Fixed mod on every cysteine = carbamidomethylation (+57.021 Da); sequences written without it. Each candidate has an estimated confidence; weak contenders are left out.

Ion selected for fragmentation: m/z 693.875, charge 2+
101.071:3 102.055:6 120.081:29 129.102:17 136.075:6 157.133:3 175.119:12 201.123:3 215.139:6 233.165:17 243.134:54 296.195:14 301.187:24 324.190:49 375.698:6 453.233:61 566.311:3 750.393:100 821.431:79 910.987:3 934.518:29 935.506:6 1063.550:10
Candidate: [Gln->pyro-Glu]-QVIEIAPLAYMR
Probability: 0.90
Modifications: cyclisation to pyroglutamate on the N-terminus
Elemental formula: C64H103N15O17S
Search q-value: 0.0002
Protein: PhoH-like protein (ybeZ, Q88DN7)
Location: 214-225
Residues the ladder does not order: Q1-I3, P7-M11
Labelled peaks: y6 750.393; y7 821.431; b4 453.233; int IE 243.134; b3 324.190; y8 934.518; a3 296.195; y1 175.119; y9 1063.550; int IE-28 215.139; y6^2 375.698; immonium Y 136.075; immonium E 102.055; immonium Q 101.071; b5 566.311

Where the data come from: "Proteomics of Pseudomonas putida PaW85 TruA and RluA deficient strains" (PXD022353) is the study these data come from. The sample was sourced from Pseudomonas putida KT2440. Digestion protease: trypsin. The instrument used was LTQ Orbitrap XL.